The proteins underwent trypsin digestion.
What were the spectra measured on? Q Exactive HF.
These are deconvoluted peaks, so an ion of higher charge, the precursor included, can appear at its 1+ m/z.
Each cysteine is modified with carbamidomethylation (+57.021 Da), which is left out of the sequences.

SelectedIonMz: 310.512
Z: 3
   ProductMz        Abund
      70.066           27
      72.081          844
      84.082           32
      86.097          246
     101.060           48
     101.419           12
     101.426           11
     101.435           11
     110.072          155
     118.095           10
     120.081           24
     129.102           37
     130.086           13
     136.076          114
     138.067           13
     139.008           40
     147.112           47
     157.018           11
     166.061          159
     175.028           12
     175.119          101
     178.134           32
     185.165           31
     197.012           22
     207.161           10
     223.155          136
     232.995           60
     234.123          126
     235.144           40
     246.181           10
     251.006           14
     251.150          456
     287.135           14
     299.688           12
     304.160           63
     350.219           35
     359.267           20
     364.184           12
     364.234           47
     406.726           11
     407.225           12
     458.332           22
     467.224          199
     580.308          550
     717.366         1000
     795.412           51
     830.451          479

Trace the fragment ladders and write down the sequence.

Neutral mass 928.514 Da (precursor m/z 310.512, 3+).

y series, read from the C-terminus, beginning at water plus a proton (19.018):
y1 175.119: +156.101 = R
y2 304.160: +129.041 = E
y3 467.224: +163.064 = Y
y4 580.308: +113.084 = L/I
y5 717.366: +137.058 = H
y6 830.451: +113.085 = L/I
From the final y ion to the full peptide (MH+): 99.07 = V

The match is the peptide VLHLYER. Its calculated mass is 928.513 Da. The mass differences alone cannot distinguish L from I.

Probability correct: 0.99
Peak labels:
V immonium	72.081
L/I immonium	86.097
H immonium	110.072
Y immonium	136.076
y1	175.119
a2	185.165
int(LH-CO)	223.155
int(LH)	251.150
y2-NH3	287.135
y2	304.160
b3	350.219
int(LHL)	364.234
y6-H2O²⁺	406.726
y3	467.224
y4	580.308
y5	717.366
y6	830.451